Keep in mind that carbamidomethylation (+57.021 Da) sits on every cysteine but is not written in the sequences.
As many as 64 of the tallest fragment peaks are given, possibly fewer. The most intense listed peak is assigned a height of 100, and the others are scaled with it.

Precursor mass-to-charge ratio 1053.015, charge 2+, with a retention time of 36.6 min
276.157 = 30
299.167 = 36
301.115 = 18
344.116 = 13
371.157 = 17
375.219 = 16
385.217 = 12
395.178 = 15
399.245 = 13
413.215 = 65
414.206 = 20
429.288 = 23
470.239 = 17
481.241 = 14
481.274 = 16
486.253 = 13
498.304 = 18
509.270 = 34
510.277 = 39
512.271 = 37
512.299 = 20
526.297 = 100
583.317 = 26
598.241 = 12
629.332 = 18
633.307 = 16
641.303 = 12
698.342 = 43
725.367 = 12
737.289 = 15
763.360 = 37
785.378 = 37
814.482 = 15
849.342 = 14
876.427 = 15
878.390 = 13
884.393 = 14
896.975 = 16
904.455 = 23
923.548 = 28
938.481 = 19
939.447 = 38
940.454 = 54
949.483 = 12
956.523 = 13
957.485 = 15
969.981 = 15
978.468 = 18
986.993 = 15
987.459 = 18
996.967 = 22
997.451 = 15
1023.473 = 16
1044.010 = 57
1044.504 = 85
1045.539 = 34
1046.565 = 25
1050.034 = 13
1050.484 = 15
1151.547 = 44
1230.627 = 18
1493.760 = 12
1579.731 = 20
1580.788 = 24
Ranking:
#1 INANIGN[Deamidated]SAVTSSIEEEVEK	70%
Observed mass: 2104.015 Da
Peak labels: 526.297 (b5), 1044.504 (p-NH3(2+)), 413.215 (b4), 1044.010 (p-H2O(2+)), 698.342 (b7), 939.447 (y18(2+)), 785.378 (b8), 299.167 (b3), 509.270 (b5-NH3), 276.157 (y2), 583.317 (b6), 1579.731 (y15), 987.459 (y19-H2O(2+)), 498.304 (a5), 633.307 (y5), 375.219 (y3), 486.253 (y4-H2O), 385.217 (a4)

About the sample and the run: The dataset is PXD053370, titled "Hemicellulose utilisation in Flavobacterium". Species sampled: Flavobacterium sp. F52. The digesting enzyme was trypsin. The experiment used Orbitrap Fusion as its mass spectrometer.